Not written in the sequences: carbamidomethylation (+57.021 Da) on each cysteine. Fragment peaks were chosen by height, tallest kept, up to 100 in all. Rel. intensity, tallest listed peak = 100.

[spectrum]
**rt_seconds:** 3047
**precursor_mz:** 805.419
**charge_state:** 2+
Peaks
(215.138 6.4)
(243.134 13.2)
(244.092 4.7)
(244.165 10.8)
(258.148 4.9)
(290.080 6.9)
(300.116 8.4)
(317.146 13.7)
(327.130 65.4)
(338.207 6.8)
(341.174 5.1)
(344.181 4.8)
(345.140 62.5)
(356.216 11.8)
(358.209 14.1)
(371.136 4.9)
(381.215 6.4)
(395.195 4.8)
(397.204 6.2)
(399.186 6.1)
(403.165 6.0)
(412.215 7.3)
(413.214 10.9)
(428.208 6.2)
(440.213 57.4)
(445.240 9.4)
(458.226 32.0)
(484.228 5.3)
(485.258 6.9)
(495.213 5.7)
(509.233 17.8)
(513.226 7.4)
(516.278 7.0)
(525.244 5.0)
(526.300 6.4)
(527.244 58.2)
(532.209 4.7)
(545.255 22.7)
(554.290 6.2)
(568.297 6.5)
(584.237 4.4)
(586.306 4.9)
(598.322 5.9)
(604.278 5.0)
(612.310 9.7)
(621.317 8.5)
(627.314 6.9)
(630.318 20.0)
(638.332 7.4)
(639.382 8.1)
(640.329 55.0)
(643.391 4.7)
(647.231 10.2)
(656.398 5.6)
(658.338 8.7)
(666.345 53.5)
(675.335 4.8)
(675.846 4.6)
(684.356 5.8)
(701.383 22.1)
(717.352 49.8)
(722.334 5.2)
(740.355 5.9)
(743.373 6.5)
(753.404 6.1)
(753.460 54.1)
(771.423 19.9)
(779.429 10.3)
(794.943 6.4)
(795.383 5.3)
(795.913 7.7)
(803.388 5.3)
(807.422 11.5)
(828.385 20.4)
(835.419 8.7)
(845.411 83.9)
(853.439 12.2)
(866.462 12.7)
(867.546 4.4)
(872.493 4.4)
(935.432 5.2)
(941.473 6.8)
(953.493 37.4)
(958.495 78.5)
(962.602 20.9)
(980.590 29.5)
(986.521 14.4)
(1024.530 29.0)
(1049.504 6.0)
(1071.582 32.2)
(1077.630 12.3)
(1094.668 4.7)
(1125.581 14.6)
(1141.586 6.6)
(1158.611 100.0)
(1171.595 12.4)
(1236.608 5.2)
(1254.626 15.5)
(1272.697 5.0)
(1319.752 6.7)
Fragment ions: 381.215 is y3; 666.345 is y6; 779.429 is y7; 866.462 is y8; 953.493 is y9; 1024.530 is y10; 1125.581 is y11; 1254.626 is y12; 684.356 is y13++; 243.134 is b2; 356.216 is b3; 485.258 is b4; 586.306 is b5; 554.290 is y11-H2O++; 1236.608 is y12-H2O; 675.846 is y13-NH3++; 338.207 is b3-H2O; 568.297 is b5-H2O; 215.138 is a2
Leading candidate: ELLETASSLPSTFSK 99%
Molecular formula: C71H116N16O26
Calculated monoisotopic mass: 1608.8247 Da
Share of listed intensity explained: 16%
Bond coverage: 9 of 14
Probable co-eluting peptide: CELEDPLILIHEK, charge 2, m/z 804.92; its peaks: 290.080 is b2; 403.165 is b3; 413.214 is y3; 526.300 is y4; 532.209 is b4; 639.382 is y5; 647.231 is b5; 962.602 is y8; 1077.630 is y9; 1319.752 is y11

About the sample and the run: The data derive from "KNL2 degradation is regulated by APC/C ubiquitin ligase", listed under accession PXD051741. This sample is of Arabidopsis thaliana origin. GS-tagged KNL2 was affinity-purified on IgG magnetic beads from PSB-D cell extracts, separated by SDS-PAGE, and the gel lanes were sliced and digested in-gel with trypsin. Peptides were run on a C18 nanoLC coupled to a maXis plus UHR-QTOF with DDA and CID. Sample details: extract: IgG bead affinity purification, in-gel tryptic digest. Digestion enzyme: trypsin. Spectra from maXis.